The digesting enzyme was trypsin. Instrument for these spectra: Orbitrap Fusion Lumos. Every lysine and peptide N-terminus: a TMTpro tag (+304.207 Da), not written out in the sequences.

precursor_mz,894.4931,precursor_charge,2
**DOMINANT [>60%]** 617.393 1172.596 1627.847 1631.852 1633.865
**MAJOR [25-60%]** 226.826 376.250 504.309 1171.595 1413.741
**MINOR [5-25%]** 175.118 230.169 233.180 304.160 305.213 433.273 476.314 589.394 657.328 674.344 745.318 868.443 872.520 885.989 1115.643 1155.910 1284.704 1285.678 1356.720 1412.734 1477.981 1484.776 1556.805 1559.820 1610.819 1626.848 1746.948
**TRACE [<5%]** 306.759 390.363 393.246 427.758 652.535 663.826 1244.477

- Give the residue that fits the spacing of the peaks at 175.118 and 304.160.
  The interval measures 129.042 and matches glutamate (E), residue mass 129.043.

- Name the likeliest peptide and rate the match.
  - AGALPASLEQLEER - near certain, 99%

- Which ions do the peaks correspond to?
  175.118 (y1); 304.160 (y2); 305.213 (tag ion); 376.250 (b1); 433.273 (b2); 476.314 (a3); 504.309 (b3); 589.394 (a4); 617.393 (b4); 674.344 (y5); 872.520 (b7); 885.989 (precursor-NH3^2+); 1171.595 (y10); 1412.734 (y13)

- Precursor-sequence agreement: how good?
  Theoretical m/z 894.4948; mass error -1.9 ppm.